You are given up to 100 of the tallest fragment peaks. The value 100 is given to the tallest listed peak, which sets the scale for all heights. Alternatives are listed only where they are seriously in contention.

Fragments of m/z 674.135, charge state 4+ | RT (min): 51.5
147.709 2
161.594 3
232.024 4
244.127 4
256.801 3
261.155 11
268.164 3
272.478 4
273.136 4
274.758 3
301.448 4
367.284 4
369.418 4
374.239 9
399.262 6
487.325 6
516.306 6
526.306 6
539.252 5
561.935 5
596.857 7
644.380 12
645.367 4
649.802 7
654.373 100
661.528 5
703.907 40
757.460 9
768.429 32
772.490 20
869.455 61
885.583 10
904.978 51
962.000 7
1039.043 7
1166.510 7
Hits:
1. RQRPLLIVSEDVESDALATLILNK	highly likely, 90%
PTMs: none; Molecular formula: C118H205N33O38; Monoisotopic mass: 2692.5123 Da
Fragment ions: {"y_2": 261.155, "y_3": 374.239, "y_4": 487.325, "y_7": 772.490, "y_8": 885.583, "b_10^2+": 596.857, "b_11^2+": 654.373, "b_12^2+": 703.907, "b_13^2+": 768.429, "b_15^2+": 869.455, "b_16^2+": 904.978, "y_2-17": 244.127, "b_11-18^2+": 645.367, "b_19-17^2+": 1039.043}

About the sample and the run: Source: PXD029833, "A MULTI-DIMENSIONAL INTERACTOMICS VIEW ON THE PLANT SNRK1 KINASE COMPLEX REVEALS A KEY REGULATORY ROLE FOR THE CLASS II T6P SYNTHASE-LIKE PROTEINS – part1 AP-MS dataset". Organism(s): Arabidopsis thaliana. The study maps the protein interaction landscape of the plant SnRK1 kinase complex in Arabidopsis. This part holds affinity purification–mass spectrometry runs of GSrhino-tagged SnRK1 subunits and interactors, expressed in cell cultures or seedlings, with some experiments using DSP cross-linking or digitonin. Cleavage enzyme: trypsin.